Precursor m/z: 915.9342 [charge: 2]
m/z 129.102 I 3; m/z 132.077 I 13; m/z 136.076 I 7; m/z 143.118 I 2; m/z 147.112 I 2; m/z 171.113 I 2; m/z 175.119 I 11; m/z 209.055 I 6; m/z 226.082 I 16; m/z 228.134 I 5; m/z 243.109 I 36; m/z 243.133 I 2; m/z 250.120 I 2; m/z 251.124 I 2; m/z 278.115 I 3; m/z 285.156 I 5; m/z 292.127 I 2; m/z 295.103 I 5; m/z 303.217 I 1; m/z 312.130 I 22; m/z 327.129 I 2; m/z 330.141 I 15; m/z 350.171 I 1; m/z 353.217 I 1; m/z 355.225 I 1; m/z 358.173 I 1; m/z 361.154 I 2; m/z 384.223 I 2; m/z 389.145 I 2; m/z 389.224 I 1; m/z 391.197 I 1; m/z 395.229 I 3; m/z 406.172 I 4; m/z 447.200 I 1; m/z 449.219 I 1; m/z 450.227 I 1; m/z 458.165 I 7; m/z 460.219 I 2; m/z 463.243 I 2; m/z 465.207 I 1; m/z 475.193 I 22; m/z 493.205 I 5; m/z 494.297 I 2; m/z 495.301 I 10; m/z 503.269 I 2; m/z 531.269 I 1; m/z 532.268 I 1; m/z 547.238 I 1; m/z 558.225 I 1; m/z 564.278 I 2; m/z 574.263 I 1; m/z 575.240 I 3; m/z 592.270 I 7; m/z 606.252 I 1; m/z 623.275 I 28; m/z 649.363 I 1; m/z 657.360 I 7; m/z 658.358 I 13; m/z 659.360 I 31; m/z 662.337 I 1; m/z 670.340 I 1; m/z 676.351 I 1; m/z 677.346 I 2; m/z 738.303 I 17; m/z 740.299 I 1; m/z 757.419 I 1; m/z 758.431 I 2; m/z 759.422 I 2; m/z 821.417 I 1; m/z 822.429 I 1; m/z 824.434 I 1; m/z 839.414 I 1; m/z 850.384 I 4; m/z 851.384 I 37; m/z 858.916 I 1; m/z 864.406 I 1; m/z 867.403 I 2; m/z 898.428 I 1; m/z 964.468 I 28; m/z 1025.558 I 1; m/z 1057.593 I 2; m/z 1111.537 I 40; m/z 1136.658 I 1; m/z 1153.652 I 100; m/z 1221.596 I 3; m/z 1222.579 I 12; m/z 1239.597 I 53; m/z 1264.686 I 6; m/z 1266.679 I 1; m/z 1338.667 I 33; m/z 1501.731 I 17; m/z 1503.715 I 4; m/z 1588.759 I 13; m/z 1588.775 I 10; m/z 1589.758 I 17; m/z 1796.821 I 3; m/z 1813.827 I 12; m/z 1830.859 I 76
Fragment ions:
immonium Y 136.076
y1 175.119
b2-NH3 226.082
VQ internal 228.134
b2 243.109
y2 303.217
b3-H2O 312.130
b3 330.141
SYV internal 350.171
YVQ internal 391.197
y3 463.243
a4 465.207
b4-H2O 475.193
b4 493.205
a5 564.278
b5-H2O 574.263
b5 592.270
y4-NH3 606.252
y4 623.275
y5 738.303
y6 851.384
y13^2 858.916
b7 867.403
y7 964.468
y8 1111.537
y9-H2O 1221.596
y9-NH3 1222.579
y9 1239.597
y10 1338.667
y11 1501.731
y12 1588.759
y12 13C 1589.758
precursor 1830.859
First choice: NQSYVQFILDC(+57.02)C(+57.02)KR
Confidence: 0.99
Modifications: carbamidomethylation on C11 and carbamidomethylation on C12 | Elemental formula: C78H123N23O24S2 | Mass error: -0.8 ppm | Matched intensity: 63% | Taxon: Nematostella vectensis | Measured neutral mass: 1829.854 Da

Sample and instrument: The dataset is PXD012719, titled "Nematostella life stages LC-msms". The biological source of the sample is Nematostella vectensis. Enzyme used for proteolysis: trypsin. Data were collected on Q Exactive. These are deconvoluted peaks, so an ion of higher charge, the precursor included, can appear at its 1+ m/z.